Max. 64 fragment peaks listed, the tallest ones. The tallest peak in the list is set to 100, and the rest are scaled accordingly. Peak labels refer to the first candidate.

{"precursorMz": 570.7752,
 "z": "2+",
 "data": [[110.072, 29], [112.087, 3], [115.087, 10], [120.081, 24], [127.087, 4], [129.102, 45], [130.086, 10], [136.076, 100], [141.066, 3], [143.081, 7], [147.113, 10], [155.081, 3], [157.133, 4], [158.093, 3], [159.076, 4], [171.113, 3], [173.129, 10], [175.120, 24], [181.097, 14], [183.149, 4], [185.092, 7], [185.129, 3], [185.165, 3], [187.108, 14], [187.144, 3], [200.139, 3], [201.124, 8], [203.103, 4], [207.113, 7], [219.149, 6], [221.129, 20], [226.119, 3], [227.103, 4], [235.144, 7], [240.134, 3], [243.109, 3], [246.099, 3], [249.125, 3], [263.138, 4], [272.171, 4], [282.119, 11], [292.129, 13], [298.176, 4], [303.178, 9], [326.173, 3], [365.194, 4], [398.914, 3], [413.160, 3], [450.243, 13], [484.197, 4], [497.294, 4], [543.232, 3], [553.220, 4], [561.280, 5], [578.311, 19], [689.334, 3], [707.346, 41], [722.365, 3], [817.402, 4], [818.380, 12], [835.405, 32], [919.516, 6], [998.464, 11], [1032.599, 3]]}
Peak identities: y1 at 175.12, y3 at 303.18, y4 at 450.24, y5 at 578.31, y6 at 707.35, y7 at 835.41, y8 at 998.46, b2 at 143.08, y1-NH3 at 158.09, y5-NH3 at 561.28, y6-H2O at 689.33, y7-H2O at 817.40, y7-NH3 at 818.38, a2 at 115.09, internal-YQ at 292.13, Imm-R-NH3 at 112.09, Imm-F at 120.08, Imm-Y at 136.08
Putative peptide: AAYQEQFGAR
Certainty: 99%
Elemental formula: C50H73N15O16; Theoretical neutral mass: 1139.5360 Da; Intensity explained: 52%; Protein match: Annexin (LOC104582678, I1HJW7); Taxon: Brachypodium distachyon; Residues whose order the peaks leave open: G8-A9

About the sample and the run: The sample is from Brachypodium distachyon. Sample conditions: material: leaf; health: healthy; extract: co-immunoprecipitation eluate, in-gel trypsin digest. The protease here was trypsin. The mass spectrometer used for acquisition was Q Exactive HF. Fragment peaks have been charge-reduced to 1+ wherever their charge could be determined.